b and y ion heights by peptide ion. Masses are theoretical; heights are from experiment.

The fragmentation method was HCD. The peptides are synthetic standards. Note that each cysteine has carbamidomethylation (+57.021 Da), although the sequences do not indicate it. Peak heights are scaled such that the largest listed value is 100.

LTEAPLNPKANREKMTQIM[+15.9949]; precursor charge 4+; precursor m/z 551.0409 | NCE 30
166.05	44	y1
215.14	33	b2
279.14	17	y2
344.18	2	b3
415.22	2	b4
488.26	5	y12^3+
508.24	1	y4
526.27	3	y13^3+
563.96	1	y14^3+
575.32	11	b11^2+
596.31	100	y15^3+
598.99	7	b16^3+
619.30	2	y10^2+
619.99	47	y16^3+
641.68	3	b17^3+
663.01	20	y17^3+
683.35	3	y11^2+
696.69	21	y18^3+
731.88	28	y12^2+
788.90	17	y13^2+
845.44	6	y14^2+
847.46	8	b15^2+
893.97	42	y15^2+
897.98	4	b16^2+
929.49	16	y16^2+
962.01	3	b17^2+
994.01	2	y17^2+

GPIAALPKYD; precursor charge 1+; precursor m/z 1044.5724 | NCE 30
155.08	4	b2
268.17	9	b3
297.11	4	y2
339.20	12	b4
410.24	44	b5
425.20	7	y3
522.26	100	y4
523.32	27	b6
635.34	18	y5
706.38	3	y6
777.41	4	y7
911.53	10	b9

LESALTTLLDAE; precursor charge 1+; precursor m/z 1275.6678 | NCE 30
243.13	61	b2
330.17	31	b3
401.20	75	b4
514.29	100	b5
615.33	62	b6
716.38	56	b7
829.47	48	b8

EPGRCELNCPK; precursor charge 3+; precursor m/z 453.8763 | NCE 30
147.11	16	y1
244.17	74	y2
404.20	32	y3
460.70	1	y7^2+
518.24	100	y4
538.75	8	y8^2+
567.26	41	y9^2+
631.32	53	y5
760.37	8	y6
920.40	11	y7